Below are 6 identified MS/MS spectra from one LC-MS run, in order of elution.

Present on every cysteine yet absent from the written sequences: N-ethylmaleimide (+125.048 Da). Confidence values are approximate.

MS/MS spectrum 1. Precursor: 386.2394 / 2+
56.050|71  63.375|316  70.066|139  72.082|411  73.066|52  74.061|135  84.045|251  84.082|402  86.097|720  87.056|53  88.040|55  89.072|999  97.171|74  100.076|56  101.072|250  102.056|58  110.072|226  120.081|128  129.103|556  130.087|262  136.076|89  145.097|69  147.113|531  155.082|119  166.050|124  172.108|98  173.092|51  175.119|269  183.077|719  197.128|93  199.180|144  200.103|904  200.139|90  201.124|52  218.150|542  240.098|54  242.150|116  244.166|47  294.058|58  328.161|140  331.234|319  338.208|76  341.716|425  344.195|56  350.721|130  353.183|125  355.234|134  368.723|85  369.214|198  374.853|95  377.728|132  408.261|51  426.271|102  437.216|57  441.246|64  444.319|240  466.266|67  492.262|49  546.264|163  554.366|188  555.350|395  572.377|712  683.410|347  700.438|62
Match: AQQLLAK (98%)
Intensity explained: 60%
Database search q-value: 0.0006
Observed mass: 770.464 Da
Ions assigned: [(147.113, "y1 +K"), (218.150, "y2 +A"), (331.234, "y3 +L"), (444.319, "y4 +L"), (572.377, "y5 +Q"), (700.438, "y6 +Q"), (350.721, "y6^2"), (200.103, "b2 +AQ"), (328.161, "b3 +Q"), (441.246, "b4 +L"), (129.103, "y1-H2O"), (130.087, "y1-NH3"), (200.139, "y2-H2O"), (201.124, "y2-NH3"), (555.350, "y5-NH3"), (683.410, "y6-NH3"), (183.077, "b2-NH3"), (172.108, "a2"), (377.728, "precursor-NH3^2"), (242.150, "internal QL"), (355.234, "internal QLL"), (426.271, "internal QLLA"), (84.045, "Q-NH3 immonium"), (84.082, "K-NH3 immonium"), (86.097, "L/I immonium"), (101.072, "Q immonium")]

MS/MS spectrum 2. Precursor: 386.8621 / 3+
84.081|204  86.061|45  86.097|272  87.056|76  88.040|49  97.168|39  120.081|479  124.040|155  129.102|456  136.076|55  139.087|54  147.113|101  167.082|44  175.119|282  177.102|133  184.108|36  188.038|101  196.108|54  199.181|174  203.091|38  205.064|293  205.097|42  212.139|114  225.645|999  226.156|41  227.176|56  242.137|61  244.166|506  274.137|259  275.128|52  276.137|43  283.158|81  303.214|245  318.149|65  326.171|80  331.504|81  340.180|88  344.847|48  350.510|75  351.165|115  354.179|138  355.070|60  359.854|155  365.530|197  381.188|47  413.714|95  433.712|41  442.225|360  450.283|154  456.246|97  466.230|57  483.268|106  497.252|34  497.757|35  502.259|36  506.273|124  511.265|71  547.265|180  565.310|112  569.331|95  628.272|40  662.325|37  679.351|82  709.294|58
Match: M[+15.9949]KGFNDFKR (99%)
Intensity explained: 47%
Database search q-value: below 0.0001
Observed mass: 1157.564 Da
Ions assigned: [(175.119, "y1 +R"), (303.214, "y2 +K"), (450.283, "y3 +F"), (225.645, "y3^2"), (565.310, "y4 +D"), (283.158, "y4^2"), (679.351, "y5 +N"), (340.180, "y5^2"), (413.714, "y6^2 +F"), (442.225, "y7^2 +G"), (506.273, "y8^2 +K"), (276.137, "b2 +M[+15.9949]K"), (167.082, "b3^2 +G"), (709.294, "b6 +FND"), (662.325, "y5-NH3"), (433.712, "y7-NH3^2"), (497.757, "y8-NH3^2"), (212.139, "b2-CH4SO"), (365.530, "precursor-CH4SO^3"), (381.188, "precursor-NH3^3"), (84.081, "K-NH3 immonium"), (87.056, "N immonium"), (88.040, "D immonium"), (120.081, "F immonium")]

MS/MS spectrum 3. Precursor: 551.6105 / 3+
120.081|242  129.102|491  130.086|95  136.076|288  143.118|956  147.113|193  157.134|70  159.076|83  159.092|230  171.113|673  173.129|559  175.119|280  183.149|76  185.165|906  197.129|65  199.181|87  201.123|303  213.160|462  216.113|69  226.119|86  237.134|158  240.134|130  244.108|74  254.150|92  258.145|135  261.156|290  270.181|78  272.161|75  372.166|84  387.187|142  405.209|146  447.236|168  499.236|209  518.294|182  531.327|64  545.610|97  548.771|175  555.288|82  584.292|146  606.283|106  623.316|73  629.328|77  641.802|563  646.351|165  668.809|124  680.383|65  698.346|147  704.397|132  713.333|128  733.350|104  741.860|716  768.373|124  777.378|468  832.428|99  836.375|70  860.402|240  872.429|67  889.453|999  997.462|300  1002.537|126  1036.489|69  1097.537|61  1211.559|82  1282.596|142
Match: VASIADVHFEHWNK (99%)
Intensity explained: 63%
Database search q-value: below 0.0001
Observed mass: 1651.810 Da
Ions assigned: [(147.113, "y1 +K"), (261.156, "y2 +N"), (447.236, "y3 +W"), (584.292, "y4 +H"), (713.333, "y5 +E"), (860.402, "y6 +F"), (997.462, "y7 +H"), (499.236, "y7^2"), (548.771, "y8^2 +V"), (1211.559, "y9 +D"), (606.283, "y9^2"), (1282.596, "y10 +A"), (641.802, "y10^2"), (698.346, "y11^2 +I"), (741.860, "y12^2 +S"), (777.378, "y13^2 +A"), (171.113, "b2 +VA"), (258.145, "b3 +S"), (129.102, "y1-H2O"), (130.086, "y1-NH3"), (733.350, "y12-NH3^2"), (768.373, "y13-H2O^2"), (240.134, "b3-H2O"), (143.118, "a2"), (545.610, "precursor-H2O^3"), (159.076, "internal AS"), (173.129, "internal SI-CO"), (201.123, "internal SI"), (237.134, "internal VH"), (254.150, "internal ASI-H2O"), (272.161, "internal ASI"), (387.187, "internal SIAD"), (120.081, "F immonium"), (159.092, "W immonium")]

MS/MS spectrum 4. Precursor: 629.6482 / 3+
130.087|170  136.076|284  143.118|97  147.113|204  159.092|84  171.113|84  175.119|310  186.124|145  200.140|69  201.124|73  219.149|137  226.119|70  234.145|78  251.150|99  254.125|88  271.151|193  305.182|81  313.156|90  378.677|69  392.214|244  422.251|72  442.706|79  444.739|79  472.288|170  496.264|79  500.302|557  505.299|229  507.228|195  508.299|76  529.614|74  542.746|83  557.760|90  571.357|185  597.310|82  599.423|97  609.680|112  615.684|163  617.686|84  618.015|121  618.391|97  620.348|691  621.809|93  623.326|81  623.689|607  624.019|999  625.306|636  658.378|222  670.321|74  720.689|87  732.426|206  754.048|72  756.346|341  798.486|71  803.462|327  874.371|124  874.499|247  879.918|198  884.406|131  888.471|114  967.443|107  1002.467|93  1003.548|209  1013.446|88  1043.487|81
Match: NRPQEMQEAANILSASK (99%)
Intensity explained: 37%
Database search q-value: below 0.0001
From protein: Centaurin beta 1A (CenB1A, Q9VCQ6)
Protein positions: 147-163
Observed mass: 1885.923 Da
Ions assigned: [(147.113, "y1 +K"), (234.145, "y2 +S"), (305.182, "y3 +A"), (392.214, "y4 +S"), (505.299, "y5 +L"), (732.426, "y7 +NI"), (803.462, "y8 +A"), (874.499, "y9 +A"), (1003.548, "y10 +E"), (271.151, "b2 +NR"), (496.264, "b4 +PQ"), (625.306, "b5 +E"), (313.156, "b5^2"), (756.346, "b6 +M"), (378.677, "b6^2"), (884.406, "b7 +Q"), (442.706, "b7^2"), (1013.446, "b8 +E"), (507.228, "b8^2"), (542.746, "b9^2 +A"), (130.087, "y1-NH3"), (254.125, "b2-NH3"), (597.310, "a5")]

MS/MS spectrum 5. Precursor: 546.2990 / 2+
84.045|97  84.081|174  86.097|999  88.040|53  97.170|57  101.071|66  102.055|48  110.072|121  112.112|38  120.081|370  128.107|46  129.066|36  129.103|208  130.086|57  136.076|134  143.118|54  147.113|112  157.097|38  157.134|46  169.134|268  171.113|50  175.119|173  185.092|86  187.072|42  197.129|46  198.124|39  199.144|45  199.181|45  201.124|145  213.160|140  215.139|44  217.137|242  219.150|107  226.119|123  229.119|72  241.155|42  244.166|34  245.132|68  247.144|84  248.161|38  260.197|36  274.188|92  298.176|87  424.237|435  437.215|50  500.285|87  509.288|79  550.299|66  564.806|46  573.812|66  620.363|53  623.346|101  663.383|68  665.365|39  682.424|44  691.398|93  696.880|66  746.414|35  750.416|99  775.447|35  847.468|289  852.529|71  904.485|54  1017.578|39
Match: LMPSLIFDR (99%)
Intensity explained: 48%
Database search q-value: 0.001
From protein: HECT-type E3 ubiquitin transferase (HUWE1, X2JF73)
Protein positions: 1566-1574
Observed mass: 1090.583 Da
Ions assigned: [(175.119, "y1 +R"), (437.215, "y3 +FD"), (550.299, "y4 +I"), (663.383, "y5 +L"), (750.416, "y6 +S"), (847.468, "y7 +P"), (424.237, "y7^2"), (245.132, "b2 +LM"), (217.137, "a2"), (157.097, "internal PS-CO"), (185.092, "internal PS"), (201.124, "internal SL"), (298.176, "internal PSL"), (86.097, "L/I immonium"), (88.040, "D immonium"), (120.081, "F immonium")]

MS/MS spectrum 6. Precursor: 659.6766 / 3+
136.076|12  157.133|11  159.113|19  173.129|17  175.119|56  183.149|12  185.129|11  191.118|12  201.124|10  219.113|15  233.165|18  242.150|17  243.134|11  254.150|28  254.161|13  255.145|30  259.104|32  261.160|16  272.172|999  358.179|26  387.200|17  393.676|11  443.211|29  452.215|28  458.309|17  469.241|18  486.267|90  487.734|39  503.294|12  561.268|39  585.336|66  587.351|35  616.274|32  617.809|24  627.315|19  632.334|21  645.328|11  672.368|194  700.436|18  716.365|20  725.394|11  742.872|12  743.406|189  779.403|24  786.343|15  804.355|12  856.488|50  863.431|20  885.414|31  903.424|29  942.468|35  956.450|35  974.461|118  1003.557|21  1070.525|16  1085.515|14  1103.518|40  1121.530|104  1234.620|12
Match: SGNPIM[+15.9949]STVAFLASVVDPR (99%)
Intensity explained: 83%
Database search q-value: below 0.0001
From protein: Brahma associated protein 155 kDa (mor, Q9VF03)
Protein positions: 723-741
Observed mass: 1976.008 Da
Ions assigned: [(175.119, "y1 +R"), (272.172, "y2 +P"), (387.200, "y3 +D"), (486.267, "y4 +V"), (585.336, "y5 +V"), (672.368, "y6 +S"), (743.406, "y7 +A"), (856.488, "y8 +L"), (1003.557, "y9 +F"), (259.104, "b3 +SGN"), (469.241, "b5 +PI"), (616.274, "b6 +M[+15.9949]"), (804.355, "b8 +ST"), (903.424, "b9 +V"), (974.461, "b10 +A"), (1121.530, "b11 +F"), (1234.620, "b12 +L"), (254.161, "y2-H2O"), (255.145, "y2-NH3"), (725.394, "y7-H2O"), (452.215, "b5-NH3"), (786.343, "b8-H2O"), (885.414, "b9-H2O"), (956.450, "b10-H2O"), (1103.518, "b11-H2O"), (157.133, "internal LA-CO"), (173.129, "internal TV-CO"), (185.129, "internal LA"), (191.118, "internal AF-CO"), (201.124, "internal TV"), (219.113, "internal AF"), (233.165, "internal FL-CO"), (261.160, "internal FL"), (358.179, "internal PIM[+15.9949]"), (645.328, "internal PIM[+15.9949]STV")]

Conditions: Material from Drosophila melanogaster was analysed. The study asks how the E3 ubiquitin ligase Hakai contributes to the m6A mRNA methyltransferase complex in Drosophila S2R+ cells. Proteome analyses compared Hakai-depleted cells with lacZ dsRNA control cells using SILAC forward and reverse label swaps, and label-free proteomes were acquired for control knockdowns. Conditions of this sample: strain: S2R+; material: cells; genotype: control knockdown (lacZ dsRNA). Protease used: trypsin. MS2 spectra: HCD, acquired on Q Exactive Plus.